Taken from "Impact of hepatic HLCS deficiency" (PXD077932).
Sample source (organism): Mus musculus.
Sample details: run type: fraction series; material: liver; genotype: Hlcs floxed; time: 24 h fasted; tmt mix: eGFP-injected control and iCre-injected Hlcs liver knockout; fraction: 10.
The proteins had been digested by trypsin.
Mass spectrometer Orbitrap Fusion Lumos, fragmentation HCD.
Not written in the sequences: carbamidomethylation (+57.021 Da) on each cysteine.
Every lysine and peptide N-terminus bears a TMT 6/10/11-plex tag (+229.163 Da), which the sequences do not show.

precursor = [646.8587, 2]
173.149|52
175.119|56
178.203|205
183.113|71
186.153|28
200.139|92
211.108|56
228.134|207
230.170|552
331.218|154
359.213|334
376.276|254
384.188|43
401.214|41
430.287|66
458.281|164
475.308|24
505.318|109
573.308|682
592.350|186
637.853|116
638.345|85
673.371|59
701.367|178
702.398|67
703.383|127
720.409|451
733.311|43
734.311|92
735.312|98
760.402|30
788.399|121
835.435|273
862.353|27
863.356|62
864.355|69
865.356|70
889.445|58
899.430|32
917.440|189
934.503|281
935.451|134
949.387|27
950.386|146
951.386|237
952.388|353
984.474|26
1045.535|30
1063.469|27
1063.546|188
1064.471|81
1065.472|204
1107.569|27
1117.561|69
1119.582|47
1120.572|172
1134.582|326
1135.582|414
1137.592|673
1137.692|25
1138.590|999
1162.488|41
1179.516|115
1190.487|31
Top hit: EVDQSEK, probability 99%
PTMs: only the fixed ones | Elemental formula: C49[13C]8H95N11[15N]2O20 | Theoretical neutral mass: 1291.7025 Da | Error: +0.2 ppm | Backbone bonds with an ion: 6 of 6 | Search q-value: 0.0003 | Neutral mass: 1291.703 Da | Residues whose order the peaks leave open: none
Fragment assignments:
* 230.170 = whole tag
* 331.218 = a1
* 359.213 = b1
* 376.276 = y1
* 430.287 = a2
* 458.281 = b2
* 505.318 = y2
* 573.308 = b3
* 592.350 = y3
* 637.853 = prec-18^2
* 638.345 = prec-17^2
* 673.371 = a4
* 701.367 = b4
* 702.398 = y4-18
* 703.383 = y4-17
* 720.409 = y4
* 760.402 = a5
* 788.399 = b5
* 835.435 = y5
* 889.445 = a6
* 899.430 = b6-18
* 917.440 = b6
* 934.503 = y6